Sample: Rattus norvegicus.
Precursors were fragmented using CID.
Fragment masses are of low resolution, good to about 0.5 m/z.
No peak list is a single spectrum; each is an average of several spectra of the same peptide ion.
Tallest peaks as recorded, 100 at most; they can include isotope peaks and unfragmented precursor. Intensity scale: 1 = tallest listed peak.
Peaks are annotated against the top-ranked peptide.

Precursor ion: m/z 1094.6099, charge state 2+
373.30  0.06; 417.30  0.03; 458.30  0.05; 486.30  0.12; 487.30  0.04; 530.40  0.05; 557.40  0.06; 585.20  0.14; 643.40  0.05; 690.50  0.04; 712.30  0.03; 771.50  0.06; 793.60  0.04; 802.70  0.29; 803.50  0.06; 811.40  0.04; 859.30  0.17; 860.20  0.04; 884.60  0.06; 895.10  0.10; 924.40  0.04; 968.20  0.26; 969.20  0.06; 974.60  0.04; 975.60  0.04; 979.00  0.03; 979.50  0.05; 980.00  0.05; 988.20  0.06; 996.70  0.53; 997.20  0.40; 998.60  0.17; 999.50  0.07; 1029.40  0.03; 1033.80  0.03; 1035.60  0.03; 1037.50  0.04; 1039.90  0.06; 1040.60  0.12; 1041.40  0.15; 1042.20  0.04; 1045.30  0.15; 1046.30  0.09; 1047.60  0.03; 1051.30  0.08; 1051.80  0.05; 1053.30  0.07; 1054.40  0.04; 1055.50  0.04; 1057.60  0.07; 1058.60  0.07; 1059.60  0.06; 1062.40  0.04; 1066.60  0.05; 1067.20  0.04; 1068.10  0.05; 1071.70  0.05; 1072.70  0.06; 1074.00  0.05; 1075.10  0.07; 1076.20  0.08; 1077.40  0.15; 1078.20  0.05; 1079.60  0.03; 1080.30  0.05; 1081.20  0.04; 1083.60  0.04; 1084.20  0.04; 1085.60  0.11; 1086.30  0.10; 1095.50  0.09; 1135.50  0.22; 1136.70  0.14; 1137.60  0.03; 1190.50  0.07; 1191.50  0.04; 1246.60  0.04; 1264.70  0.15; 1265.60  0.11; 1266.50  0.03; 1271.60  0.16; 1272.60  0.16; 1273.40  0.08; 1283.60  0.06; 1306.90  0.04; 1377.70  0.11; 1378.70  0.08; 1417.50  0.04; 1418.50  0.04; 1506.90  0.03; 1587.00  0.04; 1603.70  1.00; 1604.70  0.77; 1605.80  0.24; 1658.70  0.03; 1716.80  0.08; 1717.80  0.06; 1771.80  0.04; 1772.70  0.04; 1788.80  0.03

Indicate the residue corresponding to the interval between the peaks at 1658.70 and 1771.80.
For a gap of 113.10, the match is leucine or isoleucine (L/I), with residue mass 113.08.

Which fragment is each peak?
417.30: y3+ +IER | 530.40: y4+ +L | 643.40: y5+ +L | 771.50: y6+ +Q | 884.60: y7+ +L | 998.60: y8+ +N | 1135.50: y9+ +H | 1264.70: y10+ +E | 1377.70: y11+ +L | 1603.70: y13+ +PE | 802.70: y13++ | 1716.80: y14+ +L | 859.30: y14++ | 968.20: y16++ +FA | 996.70: y17++ +G | 1045.30: y18++ +P | 585.20: b6+ | 811.40: b8+ +PE | 924.40: b9+ +L | 1190.50: b11+ +EH | 1658.70: b15+ | 1771.80: b16+ +L | 1246.60: y10-H2O+ | 1035.60: b10-H2O+ | 1085.60: precursor-H2O++ | 999.50: y8+ 13C | 1136.70: y9+ 13C | 1191.50: b11+ 13C | 1265.60: y10+ 13C | 1378.70: y11+ 13C | 1604.70: y13+ 13C | 1717.80: y14+ 13C | 1772.70: b16+ 13C

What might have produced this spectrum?
VPGFALPELEHNLQLLIER
Probability: 0.99

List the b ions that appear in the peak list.
b6, b8, b9, b11, b15 and b16.

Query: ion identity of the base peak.
Peak m/z 1603.70 -> y13+: the last 13 residues (PELEHNLQLLIER), charge 1+.